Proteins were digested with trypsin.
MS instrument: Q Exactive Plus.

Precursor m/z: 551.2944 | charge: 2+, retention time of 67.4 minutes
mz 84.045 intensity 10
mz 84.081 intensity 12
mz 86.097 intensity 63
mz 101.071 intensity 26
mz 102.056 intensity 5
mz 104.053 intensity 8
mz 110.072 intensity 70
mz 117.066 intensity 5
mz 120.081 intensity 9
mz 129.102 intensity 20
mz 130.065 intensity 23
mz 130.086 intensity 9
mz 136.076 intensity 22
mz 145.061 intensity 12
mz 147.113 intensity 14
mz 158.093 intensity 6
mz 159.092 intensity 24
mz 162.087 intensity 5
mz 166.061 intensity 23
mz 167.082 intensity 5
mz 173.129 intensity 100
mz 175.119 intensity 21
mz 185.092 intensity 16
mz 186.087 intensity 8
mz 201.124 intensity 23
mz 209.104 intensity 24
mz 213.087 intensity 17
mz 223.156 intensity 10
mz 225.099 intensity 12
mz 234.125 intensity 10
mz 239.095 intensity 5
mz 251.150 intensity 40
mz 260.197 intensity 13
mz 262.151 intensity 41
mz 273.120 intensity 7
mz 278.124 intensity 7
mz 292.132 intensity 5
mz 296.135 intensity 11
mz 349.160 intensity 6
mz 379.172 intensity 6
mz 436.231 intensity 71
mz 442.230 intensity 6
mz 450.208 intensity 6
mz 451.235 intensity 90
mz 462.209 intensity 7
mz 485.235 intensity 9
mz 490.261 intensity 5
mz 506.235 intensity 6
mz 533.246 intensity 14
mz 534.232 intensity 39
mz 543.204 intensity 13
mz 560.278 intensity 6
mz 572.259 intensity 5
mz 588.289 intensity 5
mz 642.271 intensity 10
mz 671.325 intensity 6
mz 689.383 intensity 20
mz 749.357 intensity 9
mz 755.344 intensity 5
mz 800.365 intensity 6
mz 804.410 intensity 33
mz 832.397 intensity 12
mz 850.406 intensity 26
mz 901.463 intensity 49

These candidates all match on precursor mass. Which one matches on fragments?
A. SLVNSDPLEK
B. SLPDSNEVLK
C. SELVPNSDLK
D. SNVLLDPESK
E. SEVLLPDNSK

Chosen: B (SLPDSNEVLK).

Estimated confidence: 99%
Peaks accounted for: imm. E-H2O at 84.045, imm. K-NH3 at 84.081, imm. L/I at 86.097, imm. E at 102.056, y_1-H2O at 129.102, y_1-NH3 at 130.086, y_1 at 147.113, a_2 at 173.129, b_2 at 201.124, y_2 at 260.197, y_8-H2O++ at 442.230, y_8++ at 451.235, internal PDSNE at 543.204, internal PDSNEV at 642.271, y_6 at 689.383, y_7 at 804.410, y_8 at 901.463